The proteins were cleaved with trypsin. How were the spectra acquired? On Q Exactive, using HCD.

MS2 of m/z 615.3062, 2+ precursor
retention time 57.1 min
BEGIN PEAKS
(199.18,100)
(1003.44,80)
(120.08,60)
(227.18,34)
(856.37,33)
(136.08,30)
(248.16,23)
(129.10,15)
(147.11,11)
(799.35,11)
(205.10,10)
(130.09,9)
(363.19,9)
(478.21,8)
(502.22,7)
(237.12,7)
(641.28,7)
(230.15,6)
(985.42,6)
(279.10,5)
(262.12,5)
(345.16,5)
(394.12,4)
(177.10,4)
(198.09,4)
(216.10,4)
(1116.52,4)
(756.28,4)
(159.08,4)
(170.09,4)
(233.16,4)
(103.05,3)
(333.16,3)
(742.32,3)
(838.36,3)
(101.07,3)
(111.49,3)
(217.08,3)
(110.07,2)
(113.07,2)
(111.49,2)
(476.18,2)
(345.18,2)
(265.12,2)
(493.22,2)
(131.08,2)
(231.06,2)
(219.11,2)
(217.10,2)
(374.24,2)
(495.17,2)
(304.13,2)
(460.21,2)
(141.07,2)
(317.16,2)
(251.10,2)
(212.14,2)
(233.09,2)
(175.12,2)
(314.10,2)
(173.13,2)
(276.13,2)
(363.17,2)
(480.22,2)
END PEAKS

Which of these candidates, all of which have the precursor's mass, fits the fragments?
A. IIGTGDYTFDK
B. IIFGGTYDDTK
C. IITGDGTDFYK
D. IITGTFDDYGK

Answer: B (IIFGGTYDDTK).

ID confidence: very strong
Labelled peaks: {"imm. F": 120.08, "y1-H2O": 129.10, "y1-NH3": 130.09, "internal GT-CO": 131.08, "imm. Y": 136.08, "internal GT-H2O": 141.07, "y1": 147.11, "internal GT": 159.08, "internal FG-CO": 177.10, "internal GGT-H2O": 198.09, "a2": 199.18, "internal FG": 205.10, "internal GGT": 216.10, "internal DT": 217.08, "b2": 227.18, "y2-H2O": 230.15, "internal DD": 231.06, "internal TY-CO": 237.12, "y2": 248.16, "internal YD-CO": 251.10, "internal FGG": 262.12, "internal TY": 265.12, "internal YD": 279.10, "y3-H2O": 345.18, "internal FGGT": 363.17, "y3": 363.19, "b3": 374.24, "internal YDD": 394.12, "y4-H2O": 460.21, "y4": 478.21, "y9-H2O++": 493.22, "internal TYDD": 495.17, "y9++": 502.22, "y5": 641.28, "y6": 742.32, "y7": 799.35, "y8-H2O": 838.36, "y8": 856.37, "y9-H2O": 985.42, "y9": 1003.44, "y10": 1116.52}